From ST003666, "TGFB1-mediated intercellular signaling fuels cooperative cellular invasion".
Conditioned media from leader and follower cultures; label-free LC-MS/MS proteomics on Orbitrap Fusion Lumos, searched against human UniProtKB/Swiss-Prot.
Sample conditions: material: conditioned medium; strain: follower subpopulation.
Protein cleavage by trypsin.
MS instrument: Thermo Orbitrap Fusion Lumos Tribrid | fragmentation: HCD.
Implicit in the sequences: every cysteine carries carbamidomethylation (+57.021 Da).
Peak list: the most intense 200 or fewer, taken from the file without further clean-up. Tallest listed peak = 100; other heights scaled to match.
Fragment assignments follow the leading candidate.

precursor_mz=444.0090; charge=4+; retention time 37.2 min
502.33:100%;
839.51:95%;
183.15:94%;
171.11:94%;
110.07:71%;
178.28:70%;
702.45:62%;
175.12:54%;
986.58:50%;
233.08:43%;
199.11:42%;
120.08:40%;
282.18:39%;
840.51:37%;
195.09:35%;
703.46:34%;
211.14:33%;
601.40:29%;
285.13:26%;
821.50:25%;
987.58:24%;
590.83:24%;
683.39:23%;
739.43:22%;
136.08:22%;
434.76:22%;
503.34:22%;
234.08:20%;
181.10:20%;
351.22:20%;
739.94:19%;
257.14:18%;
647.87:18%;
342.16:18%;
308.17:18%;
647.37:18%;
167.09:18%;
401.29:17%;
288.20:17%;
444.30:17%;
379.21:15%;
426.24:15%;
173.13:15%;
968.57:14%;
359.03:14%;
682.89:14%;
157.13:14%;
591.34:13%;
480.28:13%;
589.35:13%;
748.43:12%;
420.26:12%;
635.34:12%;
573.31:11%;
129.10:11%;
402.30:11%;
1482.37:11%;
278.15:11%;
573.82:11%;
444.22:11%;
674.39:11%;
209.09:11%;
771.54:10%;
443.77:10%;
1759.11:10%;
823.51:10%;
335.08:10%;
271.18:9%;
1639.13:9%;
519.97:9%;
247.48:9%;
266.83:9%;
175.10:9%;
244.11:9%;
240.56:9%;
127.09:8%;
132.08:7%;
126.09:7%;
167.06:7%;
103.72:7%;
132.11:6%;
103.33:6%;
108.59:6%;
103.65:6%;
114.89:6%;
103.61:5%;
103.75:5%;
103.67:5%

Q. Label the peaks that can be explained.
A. 110.07: imm. H, 120.08: imm. F, 167.09: internal-GH-CO, 171.11: a2+, 175.12: y1+, 181.10: b2-H2O+, 183.15: internal-PL-CO, 195.09: internal-GH, 199.11: b2+, 211.14: internal-PL, 257.14: internal-HF-CO, 271.18: y2-NH3+, 278.15: b3-H2O+, 282.18: internal-PLA, 285.13: internal-HF, 288.20: y2+, 308.17: internal-LGH, 342.16: internal-GHF, 379.21: internal-ALGH, 401.29: y3+, 420.26: y7++, 480.28: b5+, 502.33: y4+, 503.34: y4+ 13C, 590.83: y10++, 591.34: y10++ 13C, 601.40: y5+, 647.37: y11++, 647.87: y11++ 13C, 682.89: y12++, 702.45: y6+, 703.46: y6+ 13C, 739.43: y13++, 739.94: y13++ 13C, 821.50: y7-H2O+, 839.51: y7+, 840.51: y7+ 13C, 968.57: y8-H2O+, 986.58: y8+, 987.58: y8+ 13C

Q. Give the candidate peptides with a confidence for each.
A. PTPLALGHFHTVTLLR
Posterior probability: 99%
Runners-up: n/a

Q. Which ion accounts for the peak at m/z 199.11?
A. That peak, m/z 199.11, is b2+: the first 2 residues (PT), charge 1+.

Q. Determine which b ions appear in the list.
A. b2 and b5.

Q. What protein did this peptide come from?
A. Basement membrane-specific heparan sulfate proteoglycan core protein (HSPG2, P98160), residues 3749 to 3764.

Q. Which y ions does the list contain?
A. y1, y2, y3, y4, y5, y6, y7, y8, y10, y11, y12 and y13.